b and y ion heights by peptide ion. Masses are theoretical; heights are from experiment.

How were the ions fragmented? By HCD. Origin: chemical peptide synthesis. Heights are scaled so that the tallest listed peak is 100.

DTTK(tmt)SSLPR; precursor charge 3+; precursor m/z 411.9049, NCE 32
175.119	43	y1+
217.082	14	b2+
272.172	24	y2+
385.256	12	y3+
458.793	36	y6++
472.288	29	y4+
509.316	62	y7++
559.320	100	y5+

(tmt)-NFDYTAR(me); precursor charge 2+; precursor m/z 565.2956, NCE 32
189.135	92	y1+
260.172	6	y2+
344.213	23	b1+
361.219	5	y3+
491.282	10	b2+
524.283	90	y4+
606.308	100	b3+
639.310	7	y5+
769.372	18	b4+
786.378	10	y6+
870.419	24	b5+
941.457	19	b6+

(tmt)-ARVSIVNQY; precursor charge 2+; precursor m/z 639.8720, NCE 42
182.081	43	y1+
301.207	18	b1+
310.140	8	y2+
322.208	100	b4++
378.750	48	b5++
428.284	48	b6++
457.308	27	b2+
485.306	88	b7++
549.335	15	b8++
556.377	10	b3+
643.409	60	b4+
756.493	98	b5+
855.561	50	b6+
969.604	80	b7+

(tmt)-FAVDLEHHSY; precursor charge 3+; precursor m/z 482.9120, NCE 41
182.081	13	y1+
269.113	5	y2+
377.239	68	b1+
406.172	18	y3+
448.276	100	b2+
543.231	4	y4+
547.344	26	b3+
662.371	71	b4+
672.274	2	y5+
775.455	9	b5+
904.498	14	b6+
1041.557	2	b7+

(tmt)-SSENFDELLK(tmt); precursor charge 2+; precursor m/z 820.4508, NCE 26
317.202	30	b1+
376.276	100	y1+
404.234	13	b2+
489.360	39	y2+
533.277	38	b3+
602.444	38	y3+
647.320	24	b4+
731.486	97	y4+
794.388	17	b5+
846.513	25	y5+
909.415	97	b6+
993.582	14	y6+
1038.458	42	b7+
1107.625	23	y7+
1151.542	36	b8+
1236.667	9	y8+
1264.626	40	b9+
1323.699	18	y9+

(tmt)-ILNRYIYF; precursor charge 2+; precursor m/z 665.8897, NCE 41
166.086	10	y1+
329.150	22	y2+
343.254	100	b1+
363.745	63	b4++
445.276	20	b5++
456.338	73	b2+
501.819	17	b6++
570.381	34	b3+
583.350	8	b7++
726.482	12	b4+
875.441	12	y6+
988.525	27	y7+

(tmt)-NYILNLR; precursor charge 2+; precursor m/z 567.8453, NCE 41
175.119	100	y1+
288.203	14	y2+
344.213	47	b1+
402.246	8	y3+
507.276	87	b2+
515.330	13	y4+
620.361	62	b3+
628.414	9	y5+
733.445	29	b4+
791.477	10	y6+
847.488	20	b5+

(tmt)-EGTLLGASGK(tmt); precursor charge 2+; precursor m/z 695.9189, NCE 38
359.213	44	b1+
376.276	61	y1+
416.234	23	b2+
433.297	30	y2+
517.282	67	b3+
520.329	48	y3+
591.366	23	y4+
630.366	81	b4+
648.388	100	y5+
743.450	48	b5+
761.472	53	y6+
800.472	24	b6+
871.509	20	b7+
874.556	20	y7+
958.541	10	b8+
975.604	7	y8+
1015.562	5	b9+
1032.625	24	y9+

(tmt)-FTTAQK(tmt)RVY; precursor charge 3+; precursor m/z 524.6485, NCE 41
182.081	18	y1+
281.150	7	y2+
377.239	61	b1+
397.758	6	y4++
478.286	64	b2+
547.830	18	y7++
568.347	69	b6++
579.334	100	b3+
598.353	55	y8++
650.371	67	b4+
778.430	38	b5+
794.509	8	y4+
922.567	12	y5+
993.604	14	y6+
1195.700	18	y8+

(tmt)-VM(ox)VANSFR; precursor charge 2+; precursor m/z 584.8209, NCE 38
175.119	100	y1+
322.187	11	y2+
329.239	58	b1+
409.219	8	y3+
476.274	15	b2+
523.262	8	y4+
575.342	14	b3+
594.299	17	y5+
646.380	13	b4+
693.368	23	y6+
760.422	10	b5+
840.403	4	y7+
847.455	11	b6+
994.523	4	b7+